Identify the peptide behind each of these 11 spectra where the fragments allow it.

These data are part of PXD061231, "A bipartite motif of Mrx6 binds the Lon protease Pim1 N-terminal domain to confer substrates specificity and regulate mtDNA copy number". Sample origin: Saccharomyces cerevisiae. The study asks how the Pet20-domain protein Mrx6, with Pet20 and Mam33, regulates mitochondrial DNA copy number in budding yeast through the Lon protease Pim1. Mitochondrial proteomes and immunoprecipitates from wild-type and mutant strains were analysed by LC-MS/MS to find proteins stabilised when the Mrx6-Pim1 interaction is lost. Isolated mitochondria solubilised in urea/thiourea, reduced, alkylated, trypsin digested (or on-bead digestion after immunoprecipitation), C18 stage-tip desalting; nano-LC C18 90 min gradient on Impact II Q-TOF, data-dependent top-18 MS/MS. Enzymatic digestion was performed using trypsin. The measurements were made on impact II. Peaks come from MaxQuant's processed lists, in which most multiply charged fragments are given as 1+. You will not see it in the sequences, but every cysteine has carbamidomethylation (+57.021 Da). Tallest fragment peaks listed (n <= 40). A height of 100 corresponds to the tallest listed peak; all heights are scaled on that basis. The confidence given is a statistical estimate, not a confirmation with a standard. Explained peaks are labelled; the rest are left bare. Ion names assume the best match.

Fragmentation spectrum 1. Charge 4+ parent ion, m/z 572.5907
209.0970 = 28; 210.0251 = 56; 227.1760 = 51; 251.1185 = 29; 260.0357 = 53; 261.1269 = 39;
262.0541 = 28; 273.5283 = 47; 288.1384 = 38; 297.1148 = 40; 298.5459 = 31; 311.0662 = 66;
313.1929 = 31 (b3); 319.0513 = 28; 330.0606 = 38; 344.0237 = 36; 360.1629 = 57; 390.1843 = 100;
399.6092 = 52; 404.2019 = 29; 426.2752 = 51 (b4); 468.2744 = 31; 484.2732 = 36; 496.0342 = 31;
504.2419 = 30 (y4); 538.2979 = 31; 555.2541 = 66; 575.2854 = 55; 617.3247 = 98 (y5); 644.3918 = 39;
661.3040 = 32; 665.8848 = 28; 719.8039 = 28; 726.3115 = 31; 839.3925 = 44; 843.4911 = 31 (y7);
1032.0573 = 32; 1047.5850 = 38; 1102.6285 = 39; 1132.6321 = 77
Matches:
* IAQLPSQPKVPSVVLLLNDQK - probable
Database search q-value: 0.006 | Residues whose order the peaks leave open: I1-Q3, P5-V14, N18-K21

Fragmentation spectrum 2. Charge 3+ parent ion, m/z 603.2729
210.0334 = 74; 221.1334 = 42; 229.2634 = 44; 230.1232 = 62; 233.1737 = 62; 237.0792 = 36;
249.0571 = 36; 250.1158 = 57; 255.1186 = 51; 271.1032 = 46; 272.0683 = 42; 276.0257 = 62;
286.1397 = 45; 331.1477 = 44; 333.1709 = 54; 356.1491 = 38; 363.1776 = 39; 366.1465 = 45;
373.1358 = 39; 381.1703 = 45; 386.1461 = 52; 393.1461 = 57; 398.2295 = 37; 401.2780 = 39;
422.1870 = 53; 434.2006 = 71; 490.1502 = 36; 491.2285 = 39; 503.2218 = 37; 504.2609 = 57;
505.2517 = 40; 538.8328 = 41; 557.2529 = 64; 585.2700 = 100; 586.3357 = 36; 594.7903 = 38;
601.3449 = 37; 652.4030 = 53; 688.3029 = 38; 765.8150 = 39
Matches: none found

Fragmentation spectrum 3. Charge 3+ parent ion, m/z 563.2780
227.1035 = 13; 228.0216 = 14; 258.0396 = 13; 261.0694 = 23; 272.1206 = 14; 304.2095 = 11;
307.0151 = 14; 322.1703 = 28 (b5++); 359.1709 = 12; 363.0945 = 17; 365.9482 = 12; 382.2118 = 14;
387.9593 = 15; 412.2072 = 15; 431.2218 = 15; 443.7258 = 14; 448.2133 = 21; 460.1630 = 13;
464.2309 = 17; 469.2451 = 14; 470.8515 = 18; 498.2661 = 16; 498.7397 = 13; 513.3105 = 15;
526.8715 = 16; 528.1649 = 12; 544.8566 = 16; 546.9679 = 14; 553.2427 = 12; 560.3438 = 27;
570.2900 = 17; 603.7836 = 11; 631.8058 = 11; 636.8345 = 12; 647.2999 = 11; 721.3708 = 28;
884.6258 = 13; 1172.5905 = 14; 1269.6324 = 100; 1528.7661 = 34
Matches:
* RCVNLPENSTIDNR - outside chance
* PYQGRNARNNNNNR - outside chance
More than one peptide fits the precursor and some of the fragments.

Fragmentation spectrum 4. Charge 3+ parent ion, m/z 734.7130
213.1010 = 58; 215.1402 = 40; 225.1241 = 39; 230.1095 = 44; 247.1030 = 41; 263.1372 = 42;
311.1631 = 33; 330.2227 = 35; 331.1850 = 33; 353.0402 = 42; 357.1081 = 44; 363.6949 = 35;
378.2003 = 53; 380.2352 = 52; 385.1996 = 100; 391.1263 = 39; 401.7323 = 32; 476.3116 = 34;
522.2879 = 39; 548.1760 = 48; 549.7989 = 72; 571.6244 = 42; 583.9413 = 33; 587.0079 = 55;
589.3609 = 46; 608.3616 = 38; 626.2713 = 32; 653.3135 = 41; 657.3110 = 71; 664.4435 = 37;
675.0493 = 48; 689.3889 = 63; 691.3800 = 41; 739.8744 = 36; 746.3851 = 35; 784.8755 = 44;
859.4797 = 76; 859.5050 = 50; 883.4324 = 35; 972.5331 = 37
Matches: no peptide assigned

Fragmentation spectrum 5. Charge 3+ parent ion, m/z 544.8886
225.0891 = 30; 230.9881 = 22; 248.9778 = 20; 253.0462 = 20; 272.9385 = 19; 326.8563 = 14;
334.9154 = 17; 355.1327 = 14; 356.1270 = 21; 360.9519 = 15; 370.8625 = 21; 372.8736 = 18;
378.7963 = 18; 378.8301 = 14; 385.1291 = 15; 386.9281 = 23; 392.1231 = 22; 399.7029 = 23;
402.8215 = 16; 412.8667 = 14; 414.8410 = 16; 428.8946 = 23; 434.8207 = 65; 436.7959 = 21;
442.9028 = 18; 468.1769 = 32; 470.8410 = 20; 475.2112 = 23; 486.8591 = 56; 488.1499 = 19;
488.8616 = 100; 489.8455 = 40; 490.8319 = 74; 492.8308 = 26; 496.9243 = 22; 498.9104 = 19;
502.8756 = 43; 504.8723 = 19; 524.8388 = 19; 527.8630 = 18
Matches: no reliable match

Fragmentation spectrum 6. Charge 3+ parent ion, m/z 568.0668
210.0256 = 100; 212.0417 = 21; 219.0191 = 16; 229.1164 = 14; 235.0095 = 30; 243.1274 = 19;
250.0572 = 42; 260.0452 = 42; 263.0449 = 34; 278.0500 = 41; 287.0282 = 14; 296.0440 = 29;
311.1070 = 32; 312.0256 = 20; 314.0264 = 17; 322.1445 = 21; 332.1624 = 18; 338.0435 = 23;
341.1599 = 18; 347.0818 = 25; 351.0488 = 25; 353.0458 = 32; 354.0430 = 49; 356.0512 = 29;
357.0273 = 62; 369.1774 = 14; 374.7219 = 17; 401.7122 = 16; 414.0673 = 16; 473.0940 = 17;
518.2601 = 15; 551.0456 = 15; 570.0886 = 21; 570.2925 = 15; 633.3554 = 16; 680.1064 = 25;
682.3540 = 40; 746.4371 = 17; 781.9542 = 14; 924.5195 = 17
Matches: no reliable match

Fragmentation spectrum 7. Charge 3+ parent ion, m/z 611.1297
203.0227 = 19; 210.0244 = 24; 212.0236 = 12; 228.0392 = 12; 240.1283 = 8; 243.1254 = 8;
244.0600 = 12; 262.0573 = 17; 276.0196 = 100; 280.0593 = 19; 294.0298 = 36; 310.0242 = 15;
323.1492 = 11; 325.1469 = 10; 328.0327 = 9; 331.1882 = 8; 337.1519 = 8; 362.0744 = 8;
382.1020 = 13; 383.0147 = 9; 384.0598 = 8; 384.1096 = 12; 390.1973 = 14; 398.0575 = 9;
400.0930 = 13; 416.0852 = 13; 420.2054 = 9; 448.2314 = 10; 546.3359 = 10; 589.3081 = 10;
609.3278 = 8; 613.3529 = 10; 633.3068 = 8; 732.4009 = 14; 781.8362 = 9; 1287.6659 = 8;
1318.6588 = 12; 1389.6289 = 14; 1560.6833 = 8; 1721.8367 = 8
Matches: none found

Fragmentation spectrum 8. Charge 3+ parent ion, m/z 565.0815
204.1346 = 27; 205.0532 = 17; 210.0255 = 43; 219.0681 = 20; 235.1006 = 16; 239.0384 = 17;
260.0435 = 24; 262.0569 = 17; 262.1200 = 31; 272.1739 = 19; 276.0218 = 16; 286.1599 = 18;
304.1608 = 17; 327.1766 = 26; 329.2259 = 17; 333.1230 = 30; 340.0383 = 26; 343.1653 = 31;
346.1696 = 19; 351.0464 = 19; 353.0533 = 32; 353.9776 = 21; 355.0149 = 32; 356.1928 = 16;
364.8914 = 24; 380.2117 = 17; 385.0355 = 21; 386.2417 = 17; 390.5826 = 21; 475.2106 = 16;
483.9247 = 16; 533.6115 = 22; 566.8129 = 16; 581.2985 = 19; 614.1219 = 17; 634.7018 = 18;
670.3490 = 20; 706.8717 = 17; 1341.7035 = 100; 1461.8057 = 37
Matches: no peptide assigned

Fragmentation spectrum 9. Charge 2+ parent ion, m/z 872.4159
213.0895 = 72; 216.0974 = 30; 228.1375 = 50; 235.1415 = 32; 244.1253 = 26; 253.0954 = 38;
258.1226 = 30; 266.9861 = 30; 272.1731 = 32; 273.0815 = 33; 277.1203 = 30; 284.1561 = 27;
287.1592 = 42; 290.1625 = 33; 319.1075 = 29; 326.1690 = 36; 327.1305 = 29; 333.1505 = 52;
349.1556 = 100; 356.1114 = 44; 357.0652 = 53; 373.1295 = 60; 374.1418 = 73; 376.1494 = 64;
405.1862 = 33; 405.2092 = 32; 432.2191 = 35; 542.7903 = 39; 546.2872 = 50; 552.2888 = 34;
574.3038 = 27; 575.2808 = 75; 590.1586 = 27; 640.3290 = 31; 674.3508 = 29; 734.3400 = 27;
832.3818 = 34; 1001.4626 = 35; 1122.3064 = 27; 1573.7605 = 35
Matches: none found

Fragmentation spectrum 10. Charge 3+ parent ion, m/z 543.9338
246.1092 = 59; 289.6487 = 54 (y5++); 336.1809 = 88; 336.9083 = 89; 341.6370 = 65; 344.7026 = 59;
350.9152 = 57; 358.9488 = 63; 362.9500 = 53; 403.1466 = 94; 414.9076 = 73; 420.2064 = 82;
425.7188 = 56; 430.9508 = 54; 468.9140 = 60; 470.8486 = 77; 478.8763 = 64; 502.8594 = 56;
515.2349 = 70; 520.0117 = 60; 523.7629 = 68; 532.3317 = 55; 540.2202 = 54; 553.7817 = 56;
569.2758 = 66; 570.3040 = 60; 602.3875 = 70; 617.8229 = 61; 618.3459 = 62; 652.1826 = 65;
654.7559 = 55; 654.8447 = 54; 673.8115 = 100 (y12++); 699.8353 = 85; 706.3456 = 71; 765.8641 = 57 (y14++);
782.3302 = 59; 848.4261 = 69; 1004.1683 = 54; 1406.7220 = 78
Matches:
* VALDGEHQTTSTQSR - outside chance

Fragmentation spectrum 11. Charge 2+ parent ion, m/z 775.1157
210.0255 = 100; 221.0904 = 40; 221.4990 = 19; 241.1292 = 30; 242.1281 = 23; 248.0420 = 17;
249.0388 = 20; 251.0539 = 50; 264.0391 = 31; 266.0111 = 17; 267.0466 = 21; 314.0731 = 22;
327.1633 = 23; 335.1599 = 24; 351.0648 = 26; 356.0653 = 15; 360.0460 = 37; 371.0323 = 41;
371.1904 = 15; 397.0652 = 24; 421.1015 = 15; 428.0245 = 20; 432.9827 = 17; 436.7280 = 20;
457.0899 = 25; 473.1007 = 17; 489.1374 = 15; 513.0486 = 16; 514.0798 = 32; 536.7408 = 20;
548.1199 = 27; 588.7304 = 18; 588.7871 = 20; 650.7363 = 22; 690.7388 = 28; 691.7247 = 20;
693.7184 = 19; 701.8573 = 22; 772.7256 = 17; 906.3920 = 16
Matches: no reliable match